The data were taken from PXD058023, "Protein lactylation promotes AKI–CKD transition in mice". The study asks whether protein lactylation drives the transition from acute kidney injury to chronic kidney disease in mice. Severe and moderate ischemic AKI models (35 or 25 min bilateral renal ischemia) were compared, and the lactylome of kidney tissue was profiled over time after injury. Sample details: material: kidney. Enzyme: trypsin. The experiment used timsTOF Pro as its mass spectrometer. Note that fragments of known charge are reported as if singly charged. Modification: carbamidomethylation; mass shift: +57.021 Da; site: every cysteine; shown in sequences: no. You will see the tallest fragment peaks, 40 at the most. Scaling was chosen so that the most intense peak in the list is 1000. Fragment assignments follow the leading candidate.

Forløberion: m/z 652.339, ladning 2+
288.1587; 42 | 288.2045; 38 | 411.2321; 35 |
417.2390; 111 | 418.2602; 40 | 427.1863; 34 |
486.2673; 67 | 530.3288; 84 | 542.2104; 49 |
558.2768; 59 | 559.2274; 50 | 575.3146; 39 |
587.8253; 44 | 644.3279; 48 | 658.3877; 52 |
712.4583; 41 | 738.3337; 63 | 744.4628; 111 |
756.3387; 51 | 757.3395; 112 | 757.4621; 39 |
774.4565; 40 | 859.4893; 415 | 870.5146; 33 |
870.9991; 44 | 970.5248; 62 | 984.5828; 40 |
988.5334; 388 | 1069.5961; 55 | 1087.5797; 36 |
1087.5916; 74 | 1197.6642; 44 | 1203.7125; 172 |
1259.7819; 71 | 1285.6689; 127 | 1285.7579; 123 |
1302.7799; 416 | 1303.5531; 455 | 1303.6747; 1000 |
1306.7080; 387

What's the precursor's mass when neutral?
By the relation M = (m/z − 1.00728) × 2, M is 1302.663 Da.

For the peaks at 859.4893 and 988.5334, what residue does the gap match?
The residue matching the gap of 129.0441 is glutamate (E), residue mass 129.0426.

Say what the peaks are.
288.2045 → y2 +LR
417.2390 → y3 +E
530.3288 → y4 +L
744.4628 → y5 +K(hib)
859.4893 → y6 +D
988.5334 → y7 +E
1087.5916 → y8 +V
587.8253 → y9²⁺ +S
970.5248 → y7-H2O
1069.5961 → y8-H2O
427.1863 → b4-H2O
542.2104 → b5-H2O
756.3387 → b6-H2O
757.3395 → b6-NH3
288.1587 → a3
1303.6747 → prec
558.2768 → internal-VEDK(hib)

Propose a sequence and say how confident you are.
  ESVEDK(hib)LELR | high

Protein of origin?
THO complex subunit 7 homolog (Thoc7, Q7TMY4), residues 154 to 163.

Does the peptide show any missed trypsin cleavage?
The peptide contains none.